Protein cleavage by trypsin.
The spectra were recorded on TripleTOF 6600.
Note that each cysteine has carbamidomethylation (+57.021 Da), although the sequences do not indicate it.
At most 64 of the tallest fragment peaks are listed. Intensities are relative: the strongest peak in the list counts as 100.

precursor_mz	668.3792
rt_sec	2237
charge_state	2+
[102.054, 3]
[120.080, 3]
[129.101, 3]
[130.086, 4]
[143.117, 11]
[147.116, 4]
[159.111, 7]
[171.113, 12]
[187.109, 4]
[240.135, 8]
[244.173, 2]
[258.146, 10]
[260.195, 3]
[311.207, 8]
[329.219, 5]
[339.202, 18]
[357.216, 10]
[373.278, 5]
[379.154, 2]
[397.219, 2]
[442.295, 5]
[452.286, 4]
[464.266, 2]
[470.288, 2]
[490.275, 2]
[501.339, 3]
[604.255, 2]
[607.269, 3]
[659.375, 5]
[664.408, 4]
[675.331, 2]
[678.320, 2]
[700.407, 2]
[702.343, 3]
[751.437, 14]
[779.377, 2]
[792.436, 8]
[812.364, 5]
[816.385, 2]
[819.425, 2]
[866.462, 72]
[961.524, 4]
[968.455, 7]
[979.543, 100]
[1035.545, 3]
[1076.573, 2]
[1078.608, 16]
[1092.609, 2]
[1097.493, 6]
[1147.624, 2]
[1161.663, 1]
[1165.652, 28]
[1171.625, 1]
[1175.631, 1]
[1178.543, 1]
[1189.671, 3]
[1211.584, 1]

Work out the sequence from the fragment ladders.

The precursor, m/z 668.3792 with charge state 2+, has neutral mass 1334.744 Da.

y series, reading in from the C-terminus, initial value water plus a proton (19.018):
y1 147.116: +128.098 = K
y2 260.195: +113.079 = L/I
y3 373.278: +113.083 = L/I
y4 501.339: +128.061 = Q
y5 664.408: +163.069 = Y
y6 751.437: +87.029 = S
y7 866.462: +115.025 = D
y8 979.543: +113.081 = L/I
y9 1078.608: +99.065 = V
y10 1165.652: +87.044 = S
Gap between the last y ion and the whole peptide (MH+): 170.10 = a gap that could be A + V, or G + L/I

b ladder (N-terminus first), start = proton (1.007):
b2 171.113: +170.106 = a gap that could be A + V, or G + L/I
b3 258.146: +87.033 = S
b4 357.216: +99.070 = V
b? 1076.573: +719.357 = a stretch of undetermined residues
Step from the final b ion to the whole peptide (MH+ - H2O): 241.17 = a gap that could be K + L/I

So far the sequence reads [gap 170.106]SVLDSYQLLK, with masses in place of the unread parts. Leu and Ile weigh the same, so both are written L.

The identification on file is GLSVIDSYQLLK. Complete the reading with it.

The gap of 170.106 is GL, calculated 170.106.
Peptide mass: 1334.745 Da (calculated).

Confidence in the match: firm
Ion assignments:
| m/z | ion |
|---|---|
| 129.101 | y1-H2O |
| 130.086 | y1-NH3 |
| 143.117 | a2 |
| 147.116 | y1 |
| 171.113 | b2 |
| 187.109 | internal SV |
| 240.135 | b3-H2O |
| 258.146 | b3 |
| 260.195 | y2 |
| 329.219 | a4 |
| 339.202 | b4-H2O |
| 357.216 | b4 |
| 373.278 | y3 |
| 452.286 | b5-H2O |
| 490.275 | y8++ |
| 501.339 | y4 |
| 659.375 | precursor-H2O++ |
| 664.408 | y5 |
| 751.437 | y6 |
| 866.462 | y7 |
| 961.524 | y8-H2O |
| 979.543 | y8 |
| 1076.573 | b10 |
| 1078.608 | y9 |
| 1147.624 | y10-H2O |
| 1165.652 | y10 |
| 1171.625 | b11-H2O |